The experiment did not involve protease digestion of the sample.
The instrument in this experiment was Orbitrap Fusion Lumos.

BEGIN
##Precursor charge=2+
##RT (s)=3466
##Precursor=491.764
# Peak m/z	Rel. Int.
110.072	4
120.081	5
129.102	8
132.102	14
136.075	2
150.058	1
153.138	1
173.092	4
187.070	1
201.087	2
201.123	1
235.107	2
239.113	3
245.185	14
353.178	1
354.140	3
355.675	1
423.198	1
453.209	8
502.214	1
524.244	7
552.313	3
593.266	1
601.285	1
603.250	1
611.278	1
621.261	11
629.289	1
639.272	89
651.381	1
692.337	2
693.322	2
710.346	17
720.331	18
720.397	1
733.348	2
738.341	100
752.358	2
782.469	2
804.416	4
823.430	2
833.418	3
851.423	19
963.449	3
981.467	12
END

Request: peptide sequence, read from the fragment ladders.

Precursor record: m/z 491.764 | charge 2+ | neutral mass 981.513 Da.

We read the b series from the N-terminus, starting from a proton (1.007):
b2 239.113: +238.106 = a gap, perhaps H + T
b3 354.140: +115.027 = D
b4 453.209: +99.069 = V
b5 524.244: +71.035 = A
b6 639.272: +115.028 = D
b7 738.341: +99.069 = V
b8 851.423: +113.082 = L/I
The whole peptide (MH+ - H2O) lies 113.09 above the last b ion, matching L/I

What the steps support is [238.106]DVADVLL; they leave the rest open. Mass does not tell L from I, so L stands for either.

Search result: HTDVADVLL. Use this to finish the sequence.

The gap of 238.106 is HT, calculated 238.107.
Peptide mass: 981.513 Da (calculated).

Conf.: very strong, 99%
Fragment ions: 132.102 y1; 245.185 y2; 239.113 b2; 354.140 b3; 453.209 b4; 524.244 b5; 639.272 b6; 738.341 b7; 851.423 b8; 621.261 b6-H2O; 720.331 b7-H2O; 833.418 b8-H2O; 611.278 a6; 710.346 a7; 823.430 a8; 187.070 int AD; 110.072 H immonium